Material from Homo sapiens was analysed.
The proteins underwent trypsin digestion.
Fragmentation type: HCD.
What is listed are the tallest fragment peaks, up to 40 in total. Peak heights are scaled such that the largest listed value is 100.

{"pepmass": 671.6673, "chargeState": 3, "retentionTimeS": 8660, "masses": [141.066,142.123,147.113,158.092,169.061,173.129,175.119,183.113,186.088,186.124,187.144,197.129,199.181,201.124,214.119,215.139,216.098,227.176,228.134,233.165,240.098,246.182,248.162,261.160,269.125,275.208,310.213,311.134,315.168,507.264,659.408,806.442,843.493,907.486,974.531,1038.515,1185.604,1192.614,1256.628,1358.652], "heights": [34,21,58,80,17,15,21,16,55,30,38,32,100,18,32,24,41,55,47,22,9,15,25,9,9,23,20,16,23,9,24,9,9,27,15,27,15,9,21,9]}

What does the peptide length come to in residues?
18 residues long.

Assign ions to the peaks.
147.113 -> y1, 158.092 -> a2, 169.061 -> b2-17, 186.088 -> b2, 269.125 -> b3-18, 275.208 -> y2, 315.168 -> int TNV, 659.408 -> y6, 806.442 -> y7, 843.493 -> y8-64, 907.486 -> y8, 974.531 -> y9-64, 1185.604 -> y10, 1256.628 -> y11

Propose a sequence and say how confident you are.
NATNVEQAFMTM[+15.9949]AAEIKK
Certainty: firm, 99%
Runners-up: -

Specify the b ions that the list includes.
b2.